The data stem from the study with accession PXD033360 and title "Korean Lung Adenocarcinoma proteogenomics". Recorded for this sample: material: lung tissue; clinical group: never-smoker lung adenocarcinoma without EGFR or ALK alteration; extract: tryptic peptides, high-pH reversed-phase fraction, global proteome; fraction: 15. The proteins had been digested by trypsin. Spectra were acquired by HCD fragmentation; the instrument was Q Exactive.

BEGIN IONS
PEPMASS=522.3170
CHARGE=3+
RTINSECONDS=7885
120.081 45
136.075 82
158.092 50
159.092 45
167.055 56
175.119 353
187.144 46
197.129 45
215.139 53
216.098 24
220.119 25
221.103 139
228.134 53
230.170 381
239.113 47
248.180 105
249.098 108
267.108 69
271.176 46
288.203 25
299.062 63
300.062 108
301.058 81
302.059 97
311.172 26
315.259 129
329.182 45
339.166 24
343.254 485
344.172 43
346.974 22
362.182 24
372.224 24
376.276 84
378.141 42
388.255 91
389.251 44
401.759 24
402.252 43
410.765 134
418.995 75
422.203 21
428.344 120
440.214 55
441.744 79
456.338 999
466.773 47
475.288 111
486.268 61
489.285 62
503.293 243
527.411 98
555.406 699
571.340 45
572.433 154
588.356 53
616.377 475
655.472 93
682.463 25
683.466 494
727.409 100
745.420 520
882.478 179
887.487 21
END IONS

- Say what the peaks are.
  175.119 = y(1), 288.203 = y(2), 389.251 = y(3), 503.293 = y(4), 616.377 = y(5), 745.420 = y(6), 882.478 = y(7), 441.744 = y(7)²⁺, 343.254 = b(1), 456.338 = b(2), 555.406 = b(3), 683.466 = b(4), 410.765 = b(5)²⁺, 475.288 = b(6)²⁺, 158.092 = y(1)-NH3, 271.176 = y(2)-NH3, 372.224 = y(3)-NH3, 486.268 = y(4)-NH3, 727.409 = y(6)-H2O, 401.759 = b(5)-H2O²⁺, 402.252 = b(5)-NH3²⁺, 466.773 = b(6)-NH3²⁺, 315.259 = a(1), 428.344 = a(2), 527.411 = a(3), 655.472 = a(4), 187.144 = internal-TL-CO, 197.129 = internal-TL-H2O, 215.139 = internal-TL, 216.098 = internal-NT, 228.134 = internal-VQ, 239.113 = internal-HE-CO, 249.098 = internal-HE-H2O, 267.108 = internal-HE, 311.172 = internal-INT-H2O, 329.182 = internal-INT, 230.170 = intact tag

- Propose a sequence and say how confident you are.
  (tmt)-LLVQHEINTLR (prob. 99%)

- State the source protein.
  RanBP2-like and GRIP domain-containing protein 3 (RGPD3, A6NKT7), residues 554 to 564 (shared; other genes: 4).

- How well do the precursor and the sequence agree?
  Theory gives m/z 522.3173; the error is then -0.5 ppm.

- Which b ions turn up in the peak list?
  b1, b2, b3, b4, b5 and b6.